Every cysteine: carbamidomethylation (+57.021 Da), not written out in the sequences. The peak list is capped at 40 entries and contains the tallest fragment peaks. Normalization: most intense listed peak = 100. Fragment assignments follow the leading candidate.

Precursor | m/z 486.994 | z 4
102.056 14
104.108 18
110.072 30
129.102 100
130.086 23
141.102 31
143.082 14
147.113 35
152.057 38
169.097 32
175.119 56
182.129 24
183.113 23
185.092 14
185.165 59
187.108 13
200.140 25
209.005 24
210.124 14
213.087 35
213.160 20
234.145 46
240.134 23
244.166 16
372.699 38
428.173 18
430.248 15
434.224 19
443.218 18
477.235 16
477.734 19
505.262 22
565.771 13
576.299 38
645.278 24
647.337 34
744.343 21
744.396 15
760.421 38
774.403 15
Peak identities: 147.113 (y(1) +K), 234.145 (y(2) +S), 434.224 (y(4) +AE), 505.262 (y(5) +A), 576.299 (y(6) +A), 647.337 (y(7) +A), 744.396 (y(8) +P), 372.699 (y(8)²⁺), 129.102 (b(2)²⁺ +KK), 774.403 (b(7)), 565.771 (b(11)²⁺), 130.086 (y(1)-NH3), 240.134 (int. APA), 102.056 (imm(E))
Putative peptide: KKTDEATPDSGAPAAAAESK
Conf.: 99%
Runners-up: -
Elemental formula: C80H133N23O33
Intensity explained: 40%
Bond coverage: 10 of 19
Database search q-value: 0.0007
Measured neutral mass: 1943.947 Da
Order not fixed by the main ion series: T3-T7, P8-G11, A17-E18

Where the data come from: This one is from Macrostomum lignano. Sample details: strain: DV1. Digestion was done with trypsin. Instrument: Q Exactive (fragmentation by HCD).